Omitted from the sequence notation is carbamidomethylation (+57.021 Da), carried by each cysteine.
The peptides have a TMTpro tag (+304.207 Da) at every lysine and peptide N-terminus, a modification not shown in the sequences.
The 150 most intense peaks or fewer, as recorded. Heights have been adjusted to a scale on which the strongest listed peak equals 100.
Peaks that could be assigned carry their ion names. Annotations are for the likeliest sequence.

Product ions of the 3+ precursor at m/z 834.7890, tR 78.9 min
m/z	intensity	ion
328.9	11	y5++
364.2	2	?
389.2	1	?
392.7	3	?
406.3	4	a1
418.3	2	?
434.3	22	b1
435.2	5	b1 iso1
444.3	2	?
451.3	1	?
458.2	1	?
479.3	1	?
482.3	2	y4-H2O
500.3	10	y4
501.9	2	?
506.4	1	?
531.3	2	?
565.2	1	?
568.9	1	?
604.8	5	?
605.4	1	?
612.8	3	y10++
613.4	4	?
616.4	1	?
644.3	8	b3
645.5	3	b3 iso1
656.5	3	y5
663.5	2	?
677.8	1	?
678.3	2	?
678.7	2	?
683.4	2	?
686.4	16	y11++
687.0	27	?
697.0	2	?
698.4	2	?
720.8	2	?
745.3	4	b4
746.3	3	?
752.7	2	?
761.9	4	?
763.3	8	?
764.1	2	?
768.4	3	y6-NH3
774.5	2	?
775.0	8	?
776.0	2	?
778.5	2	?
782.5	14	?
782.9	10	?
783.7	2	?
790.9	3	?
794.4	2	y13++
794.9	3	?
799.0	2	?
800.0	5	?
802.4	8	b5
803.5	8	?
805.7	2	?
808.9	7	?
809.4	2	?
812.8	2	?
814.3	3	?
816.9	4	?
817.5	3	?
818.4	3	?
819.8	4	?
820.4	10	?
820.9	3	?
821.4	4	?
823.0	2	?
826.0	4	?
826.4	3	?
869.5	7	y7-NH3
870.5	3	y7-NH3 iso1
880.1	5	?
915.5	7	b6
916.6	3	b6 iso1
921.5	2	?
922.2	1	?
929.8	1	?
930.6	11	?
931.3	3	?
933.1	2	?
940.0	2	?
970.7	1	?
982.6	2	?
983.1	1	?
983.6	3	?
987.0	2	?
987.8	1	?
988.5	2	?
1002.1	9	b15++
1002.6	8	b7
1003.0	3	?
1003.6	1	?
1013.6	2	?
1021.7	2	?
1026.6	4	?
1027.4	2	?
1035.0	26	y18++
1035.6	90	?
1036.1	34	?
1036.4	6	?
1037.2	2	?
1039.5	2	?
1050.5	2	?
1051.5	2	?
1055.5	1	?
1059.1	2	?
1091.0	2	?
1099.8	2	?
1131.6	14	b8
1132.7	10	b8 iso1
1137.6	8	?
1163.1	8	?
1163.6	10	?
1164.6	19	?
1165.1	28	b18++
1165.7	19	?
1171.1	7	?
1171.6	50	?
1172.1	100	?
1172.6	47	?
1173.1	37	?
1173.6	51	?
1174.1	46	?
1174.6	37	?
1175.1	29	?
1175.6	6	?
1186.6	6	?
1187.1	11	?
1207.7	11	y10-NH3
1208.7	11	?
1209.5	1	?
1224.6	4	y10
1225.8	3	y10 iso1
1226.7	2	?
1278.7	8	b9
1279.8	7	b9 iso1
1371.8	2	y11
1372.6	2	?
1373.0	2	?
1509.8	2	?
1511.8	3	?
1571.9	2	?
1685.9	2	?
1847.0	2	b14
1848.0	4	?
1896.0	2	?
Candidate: EPITGISEFPQLTERPVER
Probability correct: 99%
Mass error: +0.1 ppm
Bonds covered: 11 of 18
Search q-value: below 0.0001
Neutral mass: 2501.345 Da
Stretches of unproven order: P2-I3, P10-E14, P16-E18

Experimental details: The sample analysed here came from Streptomyces formicae. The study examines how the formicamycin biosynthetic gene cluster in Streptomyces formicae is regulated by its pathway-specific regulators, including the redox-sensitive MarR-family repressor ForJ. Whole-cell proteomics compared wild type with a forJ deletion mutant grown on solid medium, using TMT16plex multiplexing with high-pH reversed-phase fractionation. Sample conditions: material: whole-cell biomass; medium: SFM agar; time: 5 days growth. The digest was prepared with trypsin. Spectra were recorded on Orbitrap Eclipse using CID fragmentation. Low-resolution MS/MS; allow 0.5 m/z on fragment masses.